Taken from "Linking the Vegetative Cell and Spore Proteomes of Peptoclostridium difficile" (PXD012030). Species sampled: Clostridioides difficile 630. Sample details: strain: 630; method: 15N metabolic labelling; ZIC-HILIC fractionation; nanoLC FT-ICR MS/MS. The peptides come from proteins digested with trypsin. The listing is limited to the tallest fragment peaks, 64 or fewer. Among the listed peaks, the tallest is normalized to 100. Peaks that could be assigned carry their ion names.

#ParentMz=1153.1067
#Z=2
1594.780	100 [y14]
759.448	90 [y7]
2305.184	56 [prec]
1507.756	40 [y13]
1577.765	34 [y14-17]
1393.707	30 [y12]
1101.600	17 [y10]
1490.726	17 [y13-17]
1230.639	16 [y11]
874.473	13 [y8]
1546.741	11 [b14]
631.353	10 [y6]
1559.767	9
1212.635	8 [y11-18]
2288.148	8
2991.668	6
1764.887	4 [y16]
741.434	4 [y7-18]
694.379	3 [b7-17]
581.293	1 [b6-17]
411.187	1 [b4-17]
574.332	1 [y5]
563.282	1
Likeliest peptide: IANEIGLSNYENIDKGNLTAR (high)
Mods: none
Formula: C98H161N29O35
Calculated mass: 2304.1710 Da
Explained intensity: 95%
Protein's organism: Clostridioides difficile
Peptide ends: one end was not made by the enzyme
Residues the ladder does not order: I1-I5, G6-L7, N12-I13, N17-R21